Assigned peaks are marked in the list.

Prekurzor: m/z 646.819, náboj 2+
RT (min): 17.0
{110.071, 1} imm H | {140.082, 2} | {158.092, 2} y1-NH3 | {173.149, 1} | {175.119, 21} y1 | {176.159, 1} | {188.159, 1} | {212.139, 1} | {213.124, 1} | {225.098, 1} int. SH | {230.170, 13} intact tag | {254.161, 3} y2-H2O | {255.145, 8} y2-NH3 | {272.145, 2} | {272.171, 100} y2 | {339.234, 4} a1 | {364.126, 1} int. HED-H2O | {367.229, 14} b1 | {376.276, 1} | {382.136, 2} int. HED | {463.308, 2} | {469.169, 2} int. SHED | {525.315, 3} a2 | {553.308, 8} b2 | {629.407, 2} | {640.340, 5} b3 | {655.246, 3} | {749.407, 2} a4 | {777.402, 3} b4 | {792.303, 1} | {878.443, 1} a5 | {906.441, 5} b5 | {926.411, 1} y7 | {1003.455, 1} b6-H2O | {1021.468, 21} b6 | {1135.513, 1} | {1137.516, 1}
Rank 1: (tmt)-HWSHEDPR, probability 99%
Explained intensity: 91% | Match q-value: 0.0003 | Taxon: Mus musculus | Observed mass: 1291.623 Da

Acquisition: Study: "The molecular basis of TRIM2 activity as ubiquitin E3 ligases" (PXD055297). Species in the dataset: Homo sapiens and Mus musculus. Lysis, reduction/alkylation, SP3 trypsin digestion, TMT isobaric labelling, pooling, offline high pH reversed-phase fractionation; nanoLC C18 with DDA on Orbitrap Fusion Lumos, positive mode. Proteins were proteolysed with trypsin. The data were collected using HCD fragmentation.